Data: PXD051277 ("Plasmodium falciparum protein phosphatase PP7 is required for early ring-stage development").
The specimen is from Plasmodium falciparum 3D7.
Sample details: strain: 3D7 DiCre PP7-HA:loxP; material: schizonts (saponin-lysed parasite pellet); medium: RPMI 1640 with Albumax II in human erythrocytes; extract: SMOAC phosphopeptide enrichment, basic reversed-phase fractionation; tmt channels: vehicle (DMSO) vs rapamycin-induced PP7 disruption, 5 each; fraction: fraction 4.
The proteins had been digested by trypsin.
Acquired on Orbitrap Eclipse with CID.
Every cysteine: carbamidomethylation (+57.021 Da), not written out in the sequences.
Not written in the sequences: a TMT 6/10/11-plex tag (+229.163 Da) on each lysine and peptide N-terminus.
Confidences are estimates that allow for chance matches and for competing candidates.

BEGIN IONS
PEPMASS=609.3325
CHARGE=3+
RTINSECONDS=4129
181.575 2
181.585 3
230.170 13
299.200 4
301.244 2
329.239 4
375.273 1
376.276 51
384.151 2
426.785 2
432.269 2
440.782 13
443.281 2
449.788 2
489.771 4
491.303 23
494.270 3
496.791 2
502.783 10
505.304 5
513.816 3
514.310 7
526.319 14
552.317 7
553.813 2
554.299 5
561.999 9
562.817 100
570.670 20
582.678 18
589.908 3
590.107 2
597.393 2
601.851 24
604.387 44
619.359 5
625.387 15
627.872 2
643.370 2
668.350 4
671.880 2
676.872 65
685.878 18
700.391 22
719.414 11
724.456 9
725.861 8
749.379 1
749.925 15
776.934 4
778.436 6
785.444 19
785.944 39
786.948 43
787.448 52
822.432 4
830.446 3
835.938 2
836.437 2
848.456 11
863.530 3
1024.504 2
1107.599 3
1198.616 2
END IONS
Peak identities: 376.276 (y1 +K); 491.303 (y2 +D); 604.387 (y3 +I); 719.414 (y4 +D); 848.456 (y5 +E); 502.783 (y6^2+ +R); 552.317 (y7^2+ +V); 601.851 (y8^2+ +V); 749.379 (y11^2+ +GGT[Phospho]); 329.239 (b1 +V); 443.281 (b3 +GG); 822.432 (b6 +T[Phospho]VV); 489.771 (b7^2+ +R); 668.350 (b10^2+ +EDI); 725.861 (b11^2+ +D); 830.446 (y5-18); 494.270 (y6-17^2+); 643.370 (y9-98^2+); 671.880 (y10-98^2+); 700.391 (y11-98^2+); 526.319 (b4-98); 625.387 (b5-98); 724.456 (b6-98); 440.782 (b7-98^2+); 505.304 (b8-98^2+); 562.817 (b9-98^2+); 619.359 (b10-98^2+); 676.872 (b11-98^2+); 301.244 (a1); 230.170 (intact tag)
ID: VGGT[Phospho]VVREDIDK, probability 0.99
Modifications: phosphorylation on T4; Elemental formula: C70[13C]8H135N18[15N]2O27P; Monoisotopic mass: 1824.9752 Da; Error: +0.2 ppm; Explained intensity: 61%; Protein's organism: Plasmodium falciparum; Measured neutral mass: 1824.976 Da; Residues whose order the peaks leave open: none